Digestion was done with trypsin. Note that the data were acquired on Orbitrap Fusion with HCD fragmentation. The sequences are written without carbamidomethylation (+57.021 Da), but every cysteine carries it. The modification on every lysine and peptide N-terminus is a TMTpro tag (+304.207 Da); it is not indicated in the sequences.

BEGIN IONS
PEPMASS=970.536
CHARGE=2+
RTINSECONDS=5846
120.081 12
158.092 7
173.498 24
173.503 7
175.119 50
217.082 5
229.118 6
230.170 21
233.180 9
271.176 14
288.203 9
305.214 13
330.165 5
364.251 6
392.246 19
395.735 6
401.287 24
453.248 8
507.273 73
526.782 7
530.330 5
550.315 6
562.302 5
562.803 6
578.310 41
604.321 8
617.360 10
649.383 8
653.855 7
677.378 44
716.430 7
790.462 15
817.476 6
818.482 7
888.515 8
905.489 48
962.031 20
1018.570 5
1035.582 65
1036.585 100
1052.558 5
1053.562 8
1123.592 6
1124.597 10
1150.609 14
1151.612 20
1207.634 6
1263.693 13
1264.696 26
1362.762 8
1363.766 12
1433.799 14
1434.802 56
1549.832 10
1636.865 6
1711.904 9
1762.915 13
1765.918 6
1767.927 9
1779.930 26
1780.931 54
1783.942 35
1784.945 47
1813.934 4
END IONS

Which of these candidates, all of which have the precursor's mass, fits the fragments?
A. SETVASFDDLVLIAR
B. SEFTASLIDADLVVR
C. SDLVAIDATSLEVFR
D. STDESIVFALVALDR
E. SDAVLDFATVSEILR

SDAVLDFATVSEILR, labeled E. b and y ions with a match: 2 for A, 2 for B, 7 for C, 2 for D and 21 for E.

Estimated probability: 0.99
Annotated peaks: 175.119 [y1], 288.203 [y2], 401.287 [y3], 530.330 [y4], 617.360 [y5], 716.430 [y6], 817.476 [y7], 888.515 [y8], 1035.582 [y9], 1150.609 [y10], 1263.693 [y11], 1362.762 [y12], 1433.799 [y13], 392.246 [b1], 507.273 [b2], 578.310 [b3], 677.378 [b4], 790.462 [b5], 905.489 [b6], 1052.558 [b7], 1123.592 [b8], 158.092 [y1-NH3], 271.176 [y2-NH3], 364.251 [a1], 550.315 [a3], 649.383 [a4], 962.031 [p-NH3++], 217.082 [SE internal], 229.118 [LD internal], 330.165 [SEI internal], 120.081 [immonium F], 305.214 [whole tag], 1151.612 [y10 isotope], 1363.766 [y12 isotope]